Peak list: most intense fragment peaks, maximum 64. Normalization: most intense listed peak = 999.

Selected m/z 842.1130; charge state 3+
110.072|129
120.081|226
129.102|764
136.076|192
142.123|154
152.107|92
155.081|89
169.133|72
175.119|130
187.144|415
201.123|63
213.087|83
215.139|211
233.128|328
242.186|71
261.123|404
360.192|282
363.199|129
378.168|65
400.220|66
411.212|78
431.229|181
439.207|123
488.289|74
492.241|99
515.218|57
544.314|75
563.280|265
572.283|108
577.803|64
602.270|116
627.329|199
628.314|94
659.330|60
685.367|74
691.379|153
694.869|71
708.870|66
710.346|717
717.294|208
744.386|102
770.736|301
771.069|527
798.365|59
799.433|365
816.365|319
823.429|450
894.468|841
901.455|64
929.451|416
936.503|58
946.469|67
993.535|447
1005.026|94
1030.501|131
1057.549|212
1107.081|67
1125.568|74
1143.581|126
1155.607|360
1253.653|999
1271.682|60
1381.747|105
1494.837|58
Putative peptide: LTPGFHYDVLKPYVAIFAESTR
Probability: 99%
Other candidates: -
PTMs: none
Calculated mass: 2523.3162 Da
Matched intensity: 73%
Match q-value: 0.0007
Protein: Cytochrome P450 4B1 (Cyp4b1, Q64462)
Protein positions: 141-162
Organism: Mus musculus
Observed mass: 2523.317 Da
Specificity: one end was not made by the enzyme
Order not fixed by the main ion series: L1-T2, G4-F5, Y7-V9, P12-Y13, S20-T21
Ion assignments: 175.119 y_1, 363.199 y_3, 492.241 y_4, 563.280 y_5, 710.346 y_6, 823.429 y_7, 894.468 y_8, 993.535 y_9, 1253.653 y_11, 627.329 y_11^2, 1381.747 y_12, 691.379 y_12^2, 1494.837 y_13, 936.503 y_16^2, 1005.026 y_17^2, 1107.081 y_19^2, 1155.607 y_20^2, 770.736 y_20^3, 215.139 b_2, 1030.501 b_9, 1143.581 b_10, 1271.682 b_11, 1125.568 b_10-H2O, 187.144 a_2, 155.081 int PG, 233.128 int PY-CO, 242.186 int LK, 261.123 int PY, 360.192 int PYV, 378.168 int YDV, 431.229 int PYVA, 439.207 int PGFH, 488.289 int KPYV, 544.314 int PYVAI, 602.270 int PGFHY, 717.294 int PGFHYD, 110.072 H immonium, 120.081 F immonium, 136.076 Y immonium, 771.069 y_20^3 13C

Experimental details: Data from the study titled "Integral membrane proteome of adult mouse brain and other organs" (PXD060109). Sample source (organism): Mus musculus. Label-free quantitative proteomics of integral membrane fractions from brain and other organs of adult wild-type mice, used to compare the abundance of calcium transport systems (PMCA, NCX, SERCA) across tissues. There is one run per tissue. The sample: genotype: wild type; material: kidney; extract: integral membrane fraction (carbonate-extracted); time: adult. The digesting enzyme was trypsin.